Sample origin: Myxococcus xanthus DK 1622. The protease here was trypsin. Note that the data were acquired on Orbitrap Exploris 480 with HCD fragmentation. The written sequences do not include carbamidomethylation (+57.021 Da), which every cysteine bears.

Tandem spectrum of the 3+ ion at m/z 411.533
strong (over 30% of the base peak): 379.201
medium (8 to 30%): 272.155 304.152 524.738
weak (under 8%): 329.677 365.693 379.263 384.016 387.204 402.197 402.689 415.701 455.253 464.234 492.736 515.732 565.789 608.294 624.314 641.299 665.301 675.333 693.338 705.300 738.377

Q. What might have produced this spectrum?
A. ALM(+15.99)AHTQMSAR
Probability correct: 0.99
Runners-up: none

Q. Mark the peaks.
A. 464.23 -> y4 | 693.34 -> y6 | 415.70 -> y7++ | 524.74 -> y9++ | 641.30 -> b6 | 675.33 -> y6-H2O | 492.74 -> y9-CH4SO++ | 515.73 -> y9-H2O++

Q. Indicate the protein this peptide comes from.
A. ATP-dependent protease subunit HslV (hslV, Q1D802), residues 139 to 149.

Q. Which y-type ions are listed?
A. y4, y6, y7 and y9.

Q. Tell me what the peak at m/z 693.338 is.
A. m/z 693.338 is labelled y6, which refers to the last 6 residues (TQMSAR), charge 1+.

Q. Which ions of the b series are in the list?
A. b6.